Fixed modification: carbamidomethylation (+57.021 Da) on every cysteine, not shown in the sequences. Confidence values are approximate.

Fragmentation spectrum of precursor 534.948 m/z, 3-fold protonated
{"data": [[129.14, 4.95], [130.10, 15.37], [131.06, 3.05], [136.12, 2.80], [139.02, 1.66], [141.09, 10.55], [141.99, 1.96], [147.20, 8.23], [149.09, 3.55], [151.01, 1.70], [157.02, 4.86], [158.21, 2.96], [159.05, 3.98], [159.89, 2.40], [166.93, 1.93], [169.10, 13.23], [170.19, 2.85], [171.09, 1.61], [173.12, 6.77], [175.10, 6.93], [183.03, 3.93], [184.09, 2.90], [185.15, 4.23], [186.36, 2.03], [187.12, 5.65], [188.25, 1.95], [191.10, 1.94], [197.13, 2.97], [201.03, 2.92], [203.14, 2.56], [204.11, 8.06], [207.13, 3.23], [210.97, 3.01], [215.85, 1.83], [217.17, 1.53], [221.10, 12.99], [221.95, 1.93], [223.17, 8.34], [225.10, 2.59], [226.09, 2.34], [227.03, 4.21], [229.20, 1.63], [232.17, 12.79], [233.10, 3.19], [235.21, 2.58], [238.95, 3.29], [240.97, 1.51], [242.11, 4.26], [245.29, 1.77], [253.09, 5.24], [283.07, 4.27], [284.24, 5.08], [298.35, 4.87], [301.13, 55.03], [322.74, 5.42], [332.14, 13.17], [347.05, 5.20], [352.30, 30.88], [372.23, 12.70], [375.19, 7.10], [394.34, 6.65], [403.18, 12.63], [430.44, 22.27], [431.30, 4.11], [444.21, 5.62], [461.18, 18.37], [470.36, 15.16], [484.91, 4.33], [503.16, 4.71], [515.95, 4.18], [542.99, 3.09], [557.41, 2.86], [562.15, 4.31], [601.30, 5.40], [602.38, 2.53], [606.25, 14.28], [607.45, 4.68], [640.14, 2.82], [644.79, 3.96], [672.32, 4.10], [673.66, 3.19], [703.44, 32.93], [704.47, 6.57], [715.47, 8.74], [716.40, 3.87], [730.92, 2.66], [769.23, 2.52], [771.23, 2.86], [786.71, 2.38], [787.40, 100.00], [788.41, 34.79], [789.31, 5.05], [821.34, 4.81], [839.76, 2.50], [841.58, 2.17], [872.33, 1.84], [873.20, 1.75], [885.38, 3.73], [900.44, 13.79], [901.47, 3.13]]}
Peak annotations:
* 147.20 = y(1)
* 204.11 = y(2)
* 301.13 = y(3)
* 372.23 = y(4)
* 606.25 = y(6)
* 703.44 = y(7)
* 352.30 = y(7)²⁺
* 470.36 = b(4)
* 601.30 = b(5)
* 672.32 = b(6)
* 787.40 = b(7)
* 900.44 = b(8)
* 130.10 = y(1)-NH3
* 136.12 = imm(Y)
* 602.38 = b(5) 13C
* 607.45 = y(6) 13C
* 704.47 = y(7) 13C
* 788.41 = b(7) 13C
* 901.47 = b(8) 13C
Peptide: LRAEMADLPAYAPGK 99%
Modified residues: none
Calculated mass: 1601.8236 Da
Protein match: Aromatic amino acid aminotransferase (pat, A0R5X8)
Neutral mass: 1601.822 Da

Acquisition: The sample was sourced from Mycolicibacterium smegmatis. Recorded for this sample: material: whole cells; medium: Middlebrook 7H9; time: mid-exponential phase (OD600 0.8); genotype: nagA deletion mutant. The digest was prepared with trypsin. Tandem mass spectra were obtained on Orbitrap Fusion. Fragment m/z values are accurate only to about 0.5.